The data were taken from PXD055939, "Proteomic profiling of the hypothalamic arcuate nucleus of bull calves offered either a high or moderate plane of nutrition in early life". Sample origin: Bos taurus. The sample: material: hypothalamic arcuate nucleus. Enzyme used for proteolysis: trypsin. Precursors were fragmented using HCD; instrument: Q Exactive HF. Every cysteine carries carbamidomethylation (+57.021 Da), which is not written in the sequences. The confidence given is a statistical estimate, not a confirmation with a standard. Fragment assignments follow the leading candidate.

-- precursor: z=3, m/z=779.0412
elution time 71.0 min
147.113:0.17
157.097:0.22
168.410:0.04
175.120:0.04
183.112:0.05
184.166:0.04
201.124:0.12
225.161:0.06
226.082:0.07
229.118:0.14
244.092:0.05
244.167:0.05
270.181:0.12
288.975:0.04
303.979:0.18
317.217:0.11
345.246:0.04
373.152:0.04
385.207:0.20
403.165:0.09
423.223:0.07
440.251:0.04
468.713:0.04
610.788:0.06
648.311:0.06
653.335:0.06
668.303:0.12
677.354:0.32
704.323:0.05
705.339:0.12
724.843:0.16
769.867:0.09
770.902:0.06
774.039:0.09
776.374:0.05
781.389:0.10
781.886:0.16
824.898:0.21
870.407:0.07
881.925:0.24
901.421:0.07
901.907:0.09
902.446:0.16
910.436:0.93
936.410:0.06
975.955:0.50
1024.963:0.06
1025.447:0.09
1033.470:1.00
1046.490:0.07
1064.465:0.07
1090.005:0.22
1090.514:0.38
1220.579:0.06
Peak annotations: y1 at 147.113 | b2 at 157.097 | SL-H2O internal at 183.112 | SL internal at 201.124 | ID internal at 229.118 | b3 at 270.181 | y3 at 317.217 | b4 at 385.207 | y9^2 at 468.713 | y12^2 at 610.788 | y6 at 648.311 | y13^2 at 668.303 | y7 at 705.339 | y14^2 at 724.843 | y8 at 776.374 | y15^2 at 781.389 | y15^2 iso1 at 781.886 | y16^2 at 824.898 | b9-NH3 at 870.407 | y17^2 at 881.925 | y18-H2O^2 at 901.421 | y18-NH3^2 at 901.907 | y18^2 at 910.436 | y9 at 936.410 | y19^2 at 975.955 | y20-NH3^2 at 1024.963 | y20^2 at 1033.470 | y11 at 1064.465 | y21^2 at 1090.005 | y21^2 iso1 at 1090.514 | y12 at 1220.579
Rank 1: GVIDMGNSLIDRGACAGSEDAVK
Confidence: 0.99
Mods: only the fixed ones
Calculated mass: 2334.0944 Da
From protein: Spectrin alpha chain, non-erythrocytic 1 (SPTAN1, A0A3Q1N827)
Taxon: Bos taurus
Precursor neutral mass: 2334.102 Da
Residues the ladder does not order: G1-V2, G13-A14, S18-D20, A21-V22